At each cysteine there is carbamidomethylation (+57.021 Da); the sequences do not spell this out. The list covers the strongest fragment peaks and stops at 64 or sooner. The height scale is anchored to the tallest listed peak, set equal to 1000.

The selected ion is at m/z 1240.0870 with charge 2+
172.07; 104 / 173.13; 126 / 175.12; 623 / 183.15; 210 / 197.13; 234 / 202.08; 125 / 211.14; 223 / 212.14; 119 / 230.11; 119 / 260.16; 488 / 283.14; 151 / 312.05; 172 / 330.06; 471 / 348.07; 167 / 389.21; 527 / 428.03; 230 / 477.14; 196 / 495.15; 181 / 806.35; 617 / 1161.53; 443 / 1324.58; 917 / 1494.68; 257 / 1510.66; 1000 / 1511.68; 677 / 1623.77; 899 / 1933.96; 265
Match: SNNGSSPLVLWYNQLGMNDVDR - 90%
Chemical formula: C106H163N31O36S | Monoisotopic mass: 2478.1598 Da | Explained intensity: 60%
Peak assignments:
172.07,int NG
175.12,y1
183.15,int PL-CO
202.08,b2
211.14,int PL
389.21,y3
806.35,y7
1161.53,y10
1324.58,y11
1510.66,y12
1623.77,y13

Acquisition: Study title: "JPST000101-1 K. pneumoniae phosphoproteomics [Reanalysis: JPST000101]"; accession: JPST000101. Species sampled: Klebsiella pneumoniae. The sample: extract: phosphopeptide enrichment. Digestion of the proteins employed trypsin. The mass spectrometer used for acquisition was TripleTOF 5600.